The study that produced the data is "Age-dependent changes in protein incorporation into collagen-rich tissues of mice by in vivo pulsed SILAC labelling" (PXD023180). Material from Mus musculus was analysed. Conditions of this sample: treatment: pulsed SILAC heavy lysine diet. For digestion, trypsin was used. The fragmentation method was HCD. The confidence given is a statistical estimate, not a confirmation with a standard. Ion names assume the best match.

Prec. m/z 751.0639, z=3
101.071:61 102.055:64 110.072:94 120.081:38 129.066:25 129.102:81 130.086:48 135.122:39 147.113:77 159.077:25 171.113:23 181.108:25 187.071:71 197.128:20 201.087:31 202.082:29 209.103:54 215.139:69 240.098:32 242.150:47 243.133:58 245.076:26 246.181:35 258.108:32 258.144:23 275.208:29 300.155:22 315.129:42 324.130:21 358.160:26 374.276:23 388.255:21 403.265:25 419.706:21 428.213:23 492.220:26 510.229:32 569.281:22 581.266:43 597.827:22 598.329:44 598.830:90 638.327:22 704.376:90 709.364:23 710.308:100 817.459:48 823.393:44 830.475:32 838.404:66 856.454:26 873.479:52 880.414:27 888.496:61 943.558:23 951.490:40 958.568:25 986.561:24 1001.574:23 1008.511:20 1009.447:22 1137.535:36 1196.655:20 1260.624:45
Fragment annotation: [(101.071, "immonium Q"), (102.055, "immonium E"), (110.072, "immonium H"), (129.102, "y1-H2O"), (130.086, "y1-NH3"), (147.113, "y1"), (246.181, "y2"), (258.144, "int SVA"), (300.155, "int VAE"), (315.129, "int GEQ"), (324.130, "int HAD"), (403.265, "y3"), (419.706, "b8(2+)"), (428.213, "int LGEQ"), (569.281, "b11(2+)"), (638.327, "b6"), (709.364, "b7"), (838.404, "b8"), (856.454, "y7-NH3"), (873.479, "y7"), (951.490, "b9"), (986.561, "y8"), (1008.511, "b10")]
Peptide call: KHADSVAELGEQIDNLQR(+0.98)VK
How sure: 0.90
Modified residues: citrullination on R18 | Monoisotopic mass: 2250.1604 Da | Error: +4.2 ppm | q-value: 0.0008 | Observed mass: 2250.170 Da